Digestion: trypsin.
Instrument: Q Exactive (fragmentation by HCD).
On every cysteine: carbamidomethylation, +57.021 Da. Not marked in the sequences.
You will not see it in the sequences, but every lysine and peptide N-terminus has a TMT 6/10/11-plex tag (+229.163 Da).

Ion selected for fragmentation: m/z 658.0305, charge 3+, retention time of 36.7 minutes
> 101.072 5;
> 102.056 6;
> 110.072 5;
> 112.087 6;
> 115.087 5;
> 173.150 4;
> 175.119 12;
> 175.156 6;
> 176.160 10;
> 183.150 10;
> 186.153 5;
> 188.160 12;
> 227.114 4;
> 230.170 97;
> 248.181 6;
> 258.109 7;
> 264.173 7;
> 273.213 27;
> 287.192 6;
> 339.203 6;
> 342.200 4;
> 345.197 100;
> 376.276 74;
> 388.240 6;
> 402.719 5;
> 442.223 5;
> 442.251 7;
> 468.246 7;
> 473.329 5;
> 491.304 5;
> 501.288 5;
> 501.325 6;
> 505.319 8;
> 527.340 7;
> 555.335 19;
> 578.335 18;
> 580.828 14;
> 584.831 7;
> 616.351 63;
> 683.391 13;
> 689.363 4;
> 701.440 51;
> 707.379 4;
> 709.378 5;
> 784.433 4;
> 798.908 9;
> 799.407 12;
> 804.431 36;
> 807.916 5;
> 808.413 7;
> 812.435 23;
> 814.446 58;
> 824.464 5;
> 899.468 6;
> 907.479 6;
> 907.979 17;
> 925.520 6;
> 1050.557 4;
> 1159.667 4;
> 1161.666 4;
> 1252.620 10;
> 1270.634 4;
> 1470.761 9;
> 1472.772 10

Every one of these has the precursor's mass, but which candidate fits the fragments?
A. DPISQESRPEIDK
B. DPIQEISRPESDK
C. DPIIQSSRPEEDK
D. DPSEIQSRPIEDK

B; DPIQEISRPESDK. The b and y ions that match come to 9 for A, 17 for B, 8 for C and 7 for D.

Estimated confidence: 0.99
Assignments:
345.20  b1
230.17  intact tag
376.28  y1
814.45  y12²⁺
804.43  y5
812.44  b5
555.34  b3
578.34  y3
580.83  y8²⁺
683.39  b4
799.41  b12²⁺ isotope
798.91  b12²⁺
468.25  int(PIQE)
442.25  b2
584.83  b8²⁺
258.11  int(QE)
527.34  a3
102.06  immonium E
339.20  int(PIQ)
925.52  b6
112.09  immonium R-NH3
101.07  immonium Q
402.72  y5²⁺
491.30  y2
709.38  y10²⁺
707.38  y4
689.36  y4-H2O